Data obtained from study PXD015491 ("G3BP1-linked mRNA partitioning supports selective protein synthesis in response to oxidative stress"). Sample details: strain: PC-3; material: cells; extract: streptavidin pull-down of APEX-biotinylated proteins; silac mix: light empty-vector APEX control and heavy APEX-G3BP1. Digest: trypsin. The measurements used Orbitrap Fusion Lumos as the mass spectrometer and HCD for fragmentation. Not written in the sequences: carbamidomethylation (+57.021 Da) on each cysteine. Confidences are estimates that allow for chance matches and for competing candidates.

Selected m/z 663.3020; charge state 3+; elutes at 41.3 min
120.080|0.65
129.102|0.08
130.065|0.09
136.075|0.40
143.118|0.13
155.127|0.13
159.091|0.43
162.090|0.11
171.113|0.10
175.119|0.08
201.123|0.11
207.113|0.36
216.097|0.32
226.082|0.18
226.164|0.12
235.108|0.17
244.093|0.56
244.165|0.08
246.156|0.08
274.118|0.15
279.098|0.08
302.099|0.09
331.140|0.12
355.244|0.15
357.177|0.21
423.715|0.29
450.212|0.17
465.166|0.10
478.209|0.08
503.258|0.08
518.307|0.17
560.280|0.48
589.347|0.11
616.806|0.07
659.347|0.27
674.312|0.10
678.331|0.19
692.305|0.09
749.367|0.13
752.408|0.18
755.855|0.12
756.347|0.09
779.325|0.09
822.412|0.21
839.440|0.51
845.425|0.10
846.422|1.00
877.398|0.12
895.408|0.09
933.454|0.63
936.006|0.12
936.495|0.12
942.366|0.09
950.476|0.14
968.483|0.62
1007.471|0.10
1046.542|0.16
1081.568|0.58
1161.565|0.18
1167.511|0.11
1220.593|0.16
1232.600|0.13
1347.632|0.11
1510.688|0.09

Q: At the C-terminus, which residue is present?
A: That is lysine (K).

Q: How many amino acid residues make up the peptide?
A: Its length is 18 residues.

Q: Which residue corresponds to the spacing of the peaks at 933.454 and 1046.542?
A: The gap amounts to 113.088; the matching residue is leucine or isoleucine (L/I) at residue mass 113.084.

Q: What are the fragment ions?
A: 155.13 (y1 +K[Label:13C(6)15N(2)]) | 226.16 (y2 +A) | 678.33 (y6) | 749.37 (y7 +A) | 846.42 (y8 +P) | 423.72 (y8 2+) | 933.45 (y9 +S) | 1046.54 (y10 +L) | 1161.57 (y11 +D) | 1232.60 (y12 +A) | 616.81 (y12 2+) | 1347.63 (y13 +D) | 674.31 (y13 2+) | 1510.69 (y14 +Y) | 755.86 (y14 2+) | 877.40 (y16 2+ +GW) | 235.11 (b2 +FS) | 478.21 (b4 +GW) | 942.37 (b8) | 274.12 (b3-H2O) | 207.11 (a2) | 450.21 (a4) | 201.12 (int(LS)) | 279.10 (int(YD)) | 302.10 (int(DAD)) | 331.14 (int(SGW)) | 465.17 (int(YDAD)) | 120.08 (imm F) | 136.08 (imm Y) | 159.09 (imm W)

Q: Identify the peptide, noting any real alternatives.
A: FSGWYDADLSPAGHEEAK[Label:13C(6)15N(2)]
Certainty: very strong, 99%

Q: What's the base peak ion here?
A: m/z 846.422 is identified as y8, representing the last 8 residues (PAGHEEAK), charge 1+.

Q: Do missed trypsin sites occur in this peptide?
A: None.

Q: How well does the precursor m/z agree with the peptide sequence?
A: The calculated m/z is 663.3019, so the error is +0.1 ppm.